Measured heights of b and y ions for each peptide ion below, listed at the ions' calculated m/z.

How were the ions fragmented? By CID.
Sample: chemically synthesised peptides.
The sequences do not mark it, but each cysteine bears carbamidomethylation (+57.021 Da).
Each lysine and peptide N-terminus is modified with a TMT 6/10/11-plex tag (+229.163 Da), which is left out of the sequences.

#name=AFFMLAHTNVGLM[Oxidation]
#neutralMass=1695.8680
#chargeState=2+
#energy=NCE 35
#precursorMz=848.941
279.137 (I=20) y2, 301.207 (I=20) b1
336.159 (I=40) y3, 435.227 (I=70) y4
448.276 (I=50) b2, 524.286 (I=90) b7^2
549.270 (I=40) y5, 551.773 (I=40) y10^2
574.810 (I=260) b8^2, 595.344 (I=90) b3
631.831 (I=380) b9^2, 650.318 (I=100) y6
681.366 (I=789) b10^2, 698.841 (I=10) y12^2
709.876 (I=999) b11^2, 726.385 (I=270) b4
766.418 (I=719) b12^2, 787.377 (I=130) y7
839.469 (I=90) b5, 858.414 (I=60) y8
910.506 (I=599) b6, 971.498 (I=40) y9
1047.565 (I=290) b7, 1102.538 (I=40) y10
1148.612 (I=150) b8, 1249.607 (I=20) y11
1262.655 (I=110) b9, 1361.724 (I=100) b10
1396.675 (I=30) y12, 1418.745 (I=20) b11
1531.829 (I=20) b12
END

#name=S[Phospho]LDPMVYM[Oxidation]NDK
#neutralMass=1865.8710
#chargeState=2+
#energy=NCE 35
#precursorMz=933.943
376.276 (I=160) y1, 397.169 (I=20) b1
491.303 (I=20) y2, 605.346 (I=20) y3
621.807 (I=40) y8^2, 625.280 (I=430) b3
752.381 (I=40) y4, 853.373 (I=999) b5
915.444 (I=220) y5, 952.441 (I=50) b6
1014.513 (I=40) y6, 1115.505 (I=30) b7
1242.606 (I=769) y8, 1357.633 (I=40) y9
1376.583 (I=10) b9, 1470.717 (I=30) y10
1491.610 (I=50) b10
END

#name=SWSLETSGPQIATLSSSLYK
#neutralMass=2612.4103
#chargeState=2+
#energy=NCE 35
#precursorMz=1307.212
376.276 (I=80) y1, 503.282 (I=190) b2
539.339 (I=220) y2, 590.314 (I=290) b3
652.423 (I=160) y3, 656.390 (I=10) y10^2
703.398 (I=210) b4, 739.455 (I=140) y4
826.487 (I=310) y5, 832.440 (I=879) b5
891.496 (I=30) y15^2, 913.519 (I=849) y6
933.488 (I=450) b6, 1020.520 (I=410) b7
1026.603 (I=320) y7, 1056.075 (I=20) y18^2
1077.541 (I=509) b8, 1127.651 (I=579) y8
1149.115 (I=40) y19^2, 1174.594 (I=50) b9
1198.688 (I=999) y9, 1311.772 (I=20) y10
1415.737 (I=490) b11, 1439.831 (I=30) y11
1486.774 (I=340) b12, 1536.883 (I=400) y12
1587.822 (I=110) b13, 1593.905 (I=569) y13
1680.937 (I=400) y14, 1700.906 (I=180) b14
1781.985 (I=390) y15, 1787.938 (I=110) b15
1874.970 (I=50) b16, 1911.027 (I=180) y16
1962.002 (I=20) b17
END

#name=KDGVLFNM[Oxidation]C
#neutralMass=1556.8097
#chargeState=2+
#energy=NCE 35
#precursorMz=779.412
326.084 (I=100) y2, 429.776 (I=100) b4^2
440.127 (I=150) y3, 486.318 (I=200) b5^2
559.852 (I=250) b6^2, 587.428 (I=200) b1
616.874 (I=649) b7^2, 690.391 (I=649) b8^2
700.279 (I=150) y5, 702.455 (I=999) b2
759.477 (I=50) b3, 856.369 (I=250) y7
858.545 (I=200) b4, 971.629 (I=300) b5
1118.697 (I=200) b6, 1232.740 (I=100) b7
END

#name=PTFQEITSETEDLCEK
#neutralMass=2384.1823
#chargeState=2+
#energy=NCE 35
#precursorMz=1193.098
376.276 (I=150) y1, 428.271 (I=90) b2
505.318 (I=110) y2, 575.339 (I=150) b3
665.349 (I=230) y3, 703.398 (I=300) b4
777.382 (I=20) y11^2, 778.433 (I=999) y4
832.440 (I=829) b5, 893.460 (I=300) y5
945.524 (I=559) b6, 1022.503 (I=140) y6
1029.991 (I=50) y15^2, 1046.572 (I=360) b7
1123.550 (I=440) y7, 1133.604 (I=120) b8
1252.593 (I=130) y8, 1262.647 (I=210) b9
1339.625 (I=400) y9, 1363.694 (I=70) b10
1440.673 (I=509) y10, 1492.737 (I=120) b11
1553.757 (I=280) y11, 1607.764 (I=559) b12
1682.799 (I=140) y12, 1720.848 (I=90) b13
1810.858 (I=70) y13, 1880.879 (I=40) b14
1957.926 (I=50) y14
END

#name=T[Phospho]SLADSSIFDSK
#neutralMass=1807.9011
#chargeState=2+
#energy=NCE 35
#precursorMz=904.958
376.276 (I=100) y1, 411.184 (I=180) b1
463.308 (I=929) y2, 498.216 (I=40) b2
578.335 (I=130) y3, 599.811 (I=10) y9^2
611.300 (I=120) b3, 656.353 (I=20) y10^2
682.337 (I=150) b4, 699.869 (I=340) y11^2
725.403 (I=250) y4, 797.364 (I=739) b5
838.487 (I=300) y5, 884.396 (I=30) b6
925.519 (I=150) y6, 1012.551 (I=999) y7
1084.512 (I=20) b8, 1127.578 (I=220) y8
1198.615 (I=290) y9, 1231.581 (I=80) b9
1311.699 (I=110) y10, 1346.608 (I=470) b10
1398.731 (I=390) y11, 1433.640 (I=10) b11
END

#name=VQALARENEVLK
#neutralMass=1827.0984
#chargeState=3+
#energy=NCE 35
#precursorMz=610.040
188.642 (I=20) y1^2, 329.239 (I=190) b1
359.239 (I=20) y4^2, 376.276 (I=390) y1
434.782 (I=210) b6^2, 457.297 (I=160) b2
489.360 (I=669) y2, 499.303 (I=130) b7^2
528.334 (I=210) b3, 556.325 (I=220) b8^2
558.832 (I=50) y7^2, 588.428 (I=480) y3
594.351 (I=110) y8^2, 620.846 (I=410) b9^2
641.418 (I=300) b4, 650.893 (I=120) y9^2
670.380 (I=280) b10^2, 686.411 (I=330) y10^2
712.456 (I=300) b5, 717.471 (I=130) y4
726.922 (I=270) b11^2, 750.441 (I=999) y11^2
831.514 (I=150) y5, 960.556 (I=110) y6
997.599 (I=10) b7, 1111.642 (I=10) b8
1240.685 (I=30) b9, 1339.753 (I=30) b10
1452.837 (I=30) b11
END

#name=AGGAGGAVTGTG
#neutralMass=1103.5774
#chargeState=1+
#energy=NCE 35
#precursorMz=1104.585
358.229 (I=40) b2, 415.250 (I=100) b3
486.287 (I=170) b4, 543.309 (I=160) b5
600.330 (I=320) b6, 671.367 (I=909) b7
770.436 (I=999) b8, 804.385 (I=40) y11
871.484 (I=609) b9, 928.505 (I=320) b10
1029.553 (I=509) b11
END